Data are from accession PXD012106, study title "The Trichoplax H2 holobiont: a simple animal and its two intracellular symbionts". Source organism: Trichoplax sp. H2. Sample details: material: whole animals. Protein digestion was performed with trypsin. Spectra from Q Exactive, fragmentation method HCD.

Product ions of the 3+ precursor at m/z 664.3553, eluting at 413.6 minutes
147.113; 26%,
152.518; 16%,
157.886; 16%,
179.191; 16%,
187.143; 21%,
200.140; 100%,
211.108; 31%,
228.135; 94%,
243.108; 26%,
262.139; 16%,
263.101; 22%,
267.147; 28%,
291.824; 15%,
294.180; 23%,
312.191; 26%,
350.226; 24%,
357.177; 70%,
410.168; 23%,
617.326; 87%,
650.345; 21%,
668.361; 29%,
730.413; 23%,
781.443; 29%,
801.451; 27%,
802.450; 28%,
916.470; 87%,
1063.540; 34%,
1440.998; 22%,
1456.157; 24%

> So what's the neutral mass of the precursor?
The m/z less the proton mass (1.00728), all multiplied by 3, is 1990.044 Da.

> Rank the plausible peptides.
NLEPTILFFDALNQLDK [0.99]

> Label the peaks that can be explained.
y1 147.11, y2 262.14, y5 617.33, y6 730.41, y7 801.45, y8 916.47, y9 1063.54, b2 228.14, b3 357.18, b6 668.36, b7 781.44, b2-NH3 211.11, b6-H2O 650.35, a2 200.14, NQ internal 243.11, FD internal 263.10, PTI-H2O internal 294.18, PTI internal 312.19, FFD internal 410.17, y7 M+1 802.45

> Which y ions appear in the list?
y1, y2, y5, y6, y7, y8 and y9.

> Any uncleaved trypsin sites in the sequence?
None were missed.

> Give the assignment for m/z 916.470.
m/z 916.470 corresponds to y8, i.e. the last 8 residues (DALNQLDK), charge 1+.